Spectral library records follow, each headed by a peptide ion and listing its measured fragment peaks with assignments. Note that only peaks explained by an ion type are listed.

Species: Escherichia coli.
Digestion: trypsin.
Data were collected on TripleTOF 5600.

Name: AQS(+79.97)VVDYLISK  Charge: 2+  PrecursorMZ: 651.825
234.1404 = 30 = y2
269.1206 = 57 = b3-H3PO4
347.2318 = 38 = y3
368.1892 = 72 = b4-H3PO4
378.1653 = 16 = int(VDY)
460.3176 = 20 = y4
491.2512 = 19 = int(VDYL)
602.8440 = 38 = parent-H3PO4²⁺
607.3024 = 20 = y10-H2O²⁺
643.3227 = 19 = parent-NH3²⁺
738.3963 = 19 = y6
837.4761 = 100 = y7
858.4299 = 24 = b8-H3PO4
936.5588 = 29 = y8
1005.5782 = 76 = y9-H3PO4
Estimated confidence: confident

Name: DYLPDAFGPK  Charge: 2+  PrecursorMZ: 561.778
86.0960 = 5 = L/I immonium
251.1012 = 43 = a2
279.1012 = 43 = b2
284.1244 = 8 = int(PDA)
301.1894 = 11 = y3
392.1832 = 11 = b3
422.7294 = 5 = y8²⁺
519.2856 = 10 = y5
634.3256 = 5 = y6
731.3795 = 100 = y7
844.4409 = 16 = y8
Estimated confidence: confident

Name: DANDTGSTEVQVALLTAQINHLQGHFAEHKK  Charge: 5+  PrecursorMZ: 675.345
86.0960 = 33 = L/I immonium
101.0704 = 24 = Q immonium
159.0756 = 31 = a2
185.1297 = 28 = int(AL)
187.0724 = 34 = b2
199.1788 = 31 = int(LL-CO)
215.1367 = 16 = int(LT)
227.1749 = 15 = int(LL)
275.2029 = 22 = y2
284.1973 = 23 = int(VAL)
299.1689 = 15 = int(QVA)
301.1122 = 19 = b3
331.1220 = 16 = int(NDT)
395.2331 = 24 = y3-NH3
412.2664 = 28 = y3
517.1835 = 21 = b5
541.3026 = 16 = y4
574.2076 = 15 = b6
586.6509 = 16 = y15³⁺
612.3537 = 18 = y5
620.3215 = 28 = y16³⁺
658.0165 = 34 = y17³⁺
661.2512 = 15 = b7
666.3415 = 18 = y11²⁺
695.7109 = 24 = y18³⁺
719.3990 = 63 = y19³⁺
723.3864 = 16 = y12²⁺
744.2740 = 36 = b8-H2O
752.4247 = 25 = y20³⁺
762.2871 = 14 = b8
795.1042 = 18 = y21³⁺
873.3193 = 40 = b9-H2O
879.4644 = 49 = y15²⁺
891.3276 = 52 = b9
929.9936 = 100 = y16²⁺
953.4957 = 41 = y8
973.3768 = 25 = b10-NH3
977.5334 = 18 = y17-H2O²⁺
986.5379 = 85 = y17²⁺
1043.0787 = 18 = y18²⁺
1064.5394 = 21 = y9-NH3
1078.5885 = 24 = y19²⁺
1081.5703 = 26 = y9
1118.4427 = 24 = b11
1128.1315 = 27 = y20²⁺
1194.6420 = 18 = y10
1331.6842 = 15 = y11
1445.7244 = 29 = y12
1446.7208 = 29 = y12 isotope
1558.8074 = 35 = y13
1668.8601 = 40 = y14-H2O
1686.8899 = 46 = y14
1840.9662 = 33 = y16-H2O
Estimated confidence: confident

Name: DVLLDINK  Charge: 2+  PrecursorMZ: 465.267
86.0981 = 36 = L/I immonium
129.1020 = 16 = y1-H2O
187.1068 = 100 = a2
215.1008 = 22 = b2
227.1727 = 7 = int(LL)
244.1280 = 9 = y2-NH3
261.1540 = 21 = y2
342.1999 = 31 = int(LLD)
374.2414 = 17 = y3
489.2593 = 17 = y4
602.3405 = 14 = y5
715.4314 = 20 = y6
Estimated confidence: confident

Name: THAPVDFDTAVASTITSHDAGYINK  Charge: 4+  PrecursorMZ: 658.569
86.0987 = 23 = L/I immonium
110.0701 = 33 = H immonium
120.0803 = 49 = F immonium
129.1010 = 19 = y1-H2O
130.0867 = 17 = y1-NH3
136.0784 = 16 = Y immonium
221.1006 = 13 = b2-H2O
239.1091 = 93 = b2
244.1320 = 24 = y2-NH3
261.1509 = 44 = y2
292.1393 = 27 = b3-H2O
310.1499 = 100 = b3
312.1527 = 41 = int(PVD)
369.1739 = 11 = y10³⁺
374.2409 = 9 = y3
383.1953 = 37 = int(APVD)
403.2202 = 12 = int(STIT)
459.2185 = 11 = y8²⁺
506.2629 = 18 = b5
574.2484 = 23 = int(PVDFD)
594.3239 = 9 = y5
621.3041 = 46 = b6
665.3514 = 18 = y6
768.3749 = 29 = b7
780.3986 = 22 = y7
883.4058 = 25 = b8
917.4489 = 28 = y8
984.4568 = 9 = b9
1004.4848 = 10 = y9
1037.4714 = 16 = b10-H2O
1055.4742 = 11 = b10
1105.5439 = 13 = y10
Estimated confidence: confident